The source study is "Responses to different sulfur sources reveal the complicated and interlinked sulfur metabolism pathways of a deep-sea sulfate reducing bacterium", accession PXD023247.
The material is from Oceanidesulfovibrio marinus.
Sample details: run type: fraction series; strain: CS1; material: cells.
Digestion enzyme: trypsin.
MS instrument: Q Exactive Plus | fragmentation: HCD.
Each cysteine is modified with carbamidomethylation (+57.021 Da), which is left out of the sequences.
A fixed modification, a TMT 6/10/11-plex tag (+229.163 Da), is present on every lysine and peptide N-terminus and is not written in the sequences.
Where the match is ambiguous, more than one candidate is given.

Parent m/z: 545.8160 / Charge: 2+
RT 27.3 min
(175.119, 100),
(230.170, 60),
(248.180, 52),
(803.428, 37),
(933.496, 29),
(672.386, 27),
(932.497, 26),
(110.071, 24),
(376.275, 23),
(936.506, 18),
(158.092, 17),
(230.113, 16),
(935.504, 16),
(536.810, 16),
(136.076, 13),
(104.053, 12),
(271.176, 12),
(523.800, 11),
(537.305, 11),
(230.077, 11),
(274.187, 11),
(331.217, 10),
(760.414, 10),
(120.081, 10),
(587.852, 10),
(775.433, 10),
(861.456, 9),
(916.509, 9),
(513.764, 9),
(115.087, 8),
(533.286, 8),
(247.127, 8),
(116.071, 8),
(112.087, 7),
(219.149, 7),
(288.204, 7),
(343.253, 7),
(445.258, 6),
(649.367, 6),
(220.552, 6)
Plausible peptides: {"TNLGGMIR": 0.99}
Calculated mass: 1089.6168 Da; Error: +0.6 ppm; Matched intensity: 52%; Cleavages seen: 6 of 7; Precursor neutral mass: 1089.617 Da; Stretches of unproven order: none
Assigned peaks:
175.119 y1
230.170 intact tag
803.428 b6
672.386 b5
158.092 y1-NH3
536.810 prec-H2O++
104.053 imm M
271.176 y2-NH3
537.305 prec-NH3++
331.217 b1
760.414 y7
775.433 a6
916.509 b7
533.286 y5
112.087 imm R-NH3
288.204 y2
445.258 b2